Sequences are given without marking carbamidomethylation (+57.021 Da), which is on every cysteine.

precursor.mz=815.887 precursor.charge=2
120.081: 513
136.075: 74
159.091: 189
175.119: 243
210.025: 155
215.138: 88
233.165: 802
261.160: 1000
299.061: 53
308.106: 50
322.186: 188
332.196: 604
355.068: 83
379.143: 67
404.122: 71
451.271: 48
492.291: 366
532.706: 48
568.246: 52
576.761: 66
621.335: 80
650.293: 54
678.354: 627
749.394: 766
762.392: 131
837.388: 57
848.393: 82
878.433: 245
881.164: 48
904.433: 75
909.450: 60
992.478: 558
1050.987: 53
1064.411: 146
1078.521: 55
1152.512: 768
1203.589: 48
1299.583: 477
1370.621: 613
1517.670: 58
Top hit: IFAFCNEAGEGLFR
Posterior probability: 99%
Mods: only the fixed ones; Elemental formula: C74H107N19O21S; Monoisotopic mass: 1629.7610 Da; Matched intensity: 85%; Backbone bonds with an ion: 12 of 13; Protein: START domain-containing protein (C29F5.1, Q18310); Residues: 127-140; Protein's organism: Caenorhabditis elegans; Observed mass: 1629.759 Da; Order not fixed by the main ion series: G11-L12
Peaks accounted for: {"120.081": "imm F", "175.119": "y1", "233.165": "a2", "261.160": "b2", "308.106": "internal-FC", "322.186": "y2", "332.196": "b3", "379.143": "internal-AFC", "404.122": "internal-CNE", "492.291": "y4", "568.246": "y10-NH3++", "576.761": "y10++", "621.335": "y5", "650.293": "y11++", "678.354": "y6", "749.394": "y7", "878.433": "y8", "992.478": "y9", "1152.512": "y10", "1299.583": "y11", "1370.621": "y12", "1517.670": "y13"}

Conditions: Sample: Caenorhabditis elegans. Conditions of this sample: material: whole worms; extract: tryptic digest of worm lysate. Digested with trypsin. The mass spectrometer was Q Exactive.